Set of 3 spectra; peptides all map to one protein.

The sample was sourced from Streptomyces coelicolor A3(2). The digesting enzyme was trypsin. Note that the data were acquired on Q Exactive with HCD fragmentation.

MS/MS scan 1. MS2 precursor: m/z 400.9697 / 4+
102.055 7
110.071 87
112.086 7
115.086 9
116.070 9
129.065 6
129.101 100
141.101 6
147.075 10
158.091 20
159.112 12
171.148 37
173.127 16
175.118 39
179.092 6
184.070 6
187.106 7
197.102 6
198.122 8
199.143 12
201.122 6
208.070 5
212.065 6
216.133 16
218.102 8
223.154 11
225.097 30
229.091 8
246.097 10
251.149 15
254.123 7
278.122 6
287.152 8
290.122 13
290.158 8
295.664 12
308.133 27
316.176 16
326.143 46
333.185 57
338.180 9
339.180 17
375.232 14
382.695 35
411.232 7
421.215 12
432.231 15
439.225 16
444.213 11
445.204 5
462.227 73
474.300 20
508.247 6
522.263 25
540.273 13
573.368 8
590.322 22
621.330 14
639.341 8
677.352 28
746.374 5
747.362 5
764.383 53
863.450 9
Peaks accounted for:
110.071  Imm-H
462.227  y4
333.185  y3
764.383  y7
326.143  b3
175.118  y1
171.148  int. VV-CO
382.695  y7 2+
225.097  int. SH
677.352  y6
308.133  b3-H2O
522.263  b5-H2O
590.322  y5
158.091  y1-NH3
339.180  y6 2+
173.127  int. TV-CO
439.225  b4
216.133  int. SK
432.231  y8 2+
251.149  int. HI
621.330  b6-H2O
540.273  b5
159.112  int. VS-CO
295.664  y5 2+
421.215  b4-H2O
199.143  int. VV
444.213  y4-H2O
223.154  int. HI-CO
338.180  int. SHI
863.450  y8
287.152  y5-NH3 2+
639.341  b6
198.122  int. SK-H2O
102.055  Imm-E
112.086  Imm-R-NH3
187.106  int. VS
411.232  a4
201.122  int. TV
197.102  int. SH-CO
747.362  y7-NH3
746.374  y7-H2O
445.204  y4-NH3
Proposed peptide: TSHITVVVSSKEGTR
Posterior probability: 99%

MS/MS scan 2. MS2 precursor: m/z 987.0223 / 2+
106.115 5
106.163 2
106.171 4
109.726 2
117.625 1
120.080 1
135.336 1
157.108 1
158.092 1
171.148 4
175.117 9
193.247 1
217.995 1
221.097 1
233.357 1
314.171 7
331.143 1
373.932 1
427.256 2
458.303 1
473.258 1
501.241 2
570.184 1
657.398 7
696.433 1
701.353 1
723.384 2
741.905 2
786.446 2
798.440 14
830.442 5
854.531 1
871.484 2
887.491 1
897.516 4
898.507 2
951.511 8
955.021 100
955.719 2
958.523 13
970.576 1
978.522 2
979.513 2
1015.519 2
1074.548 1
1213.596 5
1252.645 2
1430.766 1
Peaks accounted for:
955.021  prec-CH4SO 2+
798.440  y15-CH4SO 2+
958.523  y9
175.117  y1
314.171  b3
657.398  y6
830.442  y15 2+
171.148  a2
1015.519  b9
1252.645  b12-CH4SO
786.446  y7
427.256  b4
978.522  prec-NH3 2+
887.491  y8
158.092  y1-NH3
458.303  y4
696.433  b6
157.108  y1-H2O
Proposed peptide: VVDLIRGM(+15.99)DATEAQAVLR
Posterior probability: 99%

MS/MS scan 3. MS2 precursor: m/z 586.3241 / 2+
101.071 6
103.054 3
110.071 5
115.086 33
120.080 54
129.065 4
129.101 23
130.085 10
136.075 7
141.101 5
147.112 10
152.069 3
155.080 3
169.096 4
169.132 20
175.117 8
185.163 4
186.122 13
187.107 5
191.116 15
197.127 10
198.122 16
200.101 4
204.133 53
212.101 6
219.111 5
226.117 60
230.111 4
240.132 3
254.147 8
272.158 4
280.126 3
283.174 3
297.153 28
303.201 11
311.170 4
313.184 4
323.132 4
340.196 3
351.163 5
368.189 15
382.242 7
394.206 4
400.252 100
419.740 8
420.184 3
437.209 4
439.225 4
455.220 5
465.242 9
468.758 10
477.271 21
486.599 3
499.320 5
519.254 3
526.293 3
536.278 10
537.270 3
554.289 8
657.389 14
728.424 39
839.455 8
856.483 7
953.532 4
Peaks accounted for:
400.252  y4
226.117  int. PQ
120.080  Imm-F
204.133  y2
728.424  y8
297.153  int. APQ
129.101  y1-H2O
477.271  y10 2+
169.132  int. VP-CO
198.122  int. PQ-CO
191.116  a2
368.189  int. APQA
657.389  y7
186.122  y2-H2O
303.201  y3
468.758  y10-NH3 2+
147.112  y1
197.127  int. VP
130.085  y1-NH3
419.740  y9-H2O 2+
554.289  int. PQAASV
254.147  int. PVG
839.455  y9-NH3
382.242  y4-H2O
856.483  y9
212.101  int. AAS-H2O
101.071  Imm-Q
141.101  int. AP-CO
499.320  y5
219.111  b2
187.107  y2-NH3
455.220  int. PQAAS
953.532  y10
169.096  int. AP
230.111  int. AAS
200.101  int. QA
Proposed peptide: FAPQAASVPVGK
Posterior probability: 99%

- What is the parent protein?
  Large ribosomal subunit protein uL22 (rplV, Q9L0D5).

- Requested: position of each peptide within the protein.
  VVDLIRGMDATEAQAVLR (20-37), FAPQAASVPVGK (38-49), TSHITVVVSSKEGTR (101-115).

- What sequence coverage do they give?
  The protein has 115 residues and they cover 45 of them (39%).